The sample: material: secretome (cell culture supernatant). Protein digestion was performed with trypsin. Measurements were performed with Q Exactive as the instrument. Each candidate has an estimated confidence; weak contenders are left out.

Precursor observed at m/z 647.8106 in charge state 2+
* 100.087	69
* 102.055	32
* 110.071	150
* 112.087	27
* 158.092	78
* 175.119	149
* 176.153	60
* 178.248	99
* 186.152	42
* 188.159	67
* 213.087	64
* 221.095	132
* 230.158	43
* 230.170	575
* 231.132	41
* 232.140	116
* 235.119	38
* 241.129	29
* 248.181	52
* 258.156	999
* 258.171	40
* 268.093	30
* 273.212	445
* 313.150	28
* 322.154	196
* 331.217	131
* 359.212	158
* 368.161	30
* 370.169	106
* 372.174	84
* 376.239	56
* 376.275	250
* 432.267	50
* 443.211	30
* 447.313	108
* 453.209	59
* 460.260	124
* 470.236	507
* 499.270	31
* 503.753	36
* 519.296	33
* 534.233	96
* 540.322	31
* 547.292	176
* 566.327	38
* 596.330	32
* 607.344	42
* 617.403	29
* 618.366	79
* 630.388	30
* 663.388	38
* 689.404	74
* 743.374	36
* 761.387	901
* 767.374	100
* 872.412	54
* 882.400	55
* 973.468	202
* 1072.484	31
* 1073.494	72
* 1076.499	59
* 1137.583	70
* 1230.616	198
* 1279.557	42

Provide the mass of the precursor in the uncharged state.
Neutral mass = 2 × (m/z − 1.00728) = 1293.607 Da.

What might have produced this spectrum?
(tmt)-ETSVDPDM(ox)R
Match confidence: 99%

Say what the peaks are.
175.119 [y1]; 322.154 [y2]; 534.233 [y4]; 359.212 [b1]; 460.260 [b2]; 547.292 [b3]; 761.387 [b5]; 973.468 [b7]; 158.092 [y1-NH3]; 258.156 [y2-CH4SO]; 470.236 [y4-CH4SO]; 872.412 [y8-CH4SO]; 743.374 [b5-H2O]; 331.217 [a1]; 432.267 [a2]; 519.296 [a3]; 102.055 [E immonium]; 112.087 [R-NH3 immonium]; 230.170 [intact tag]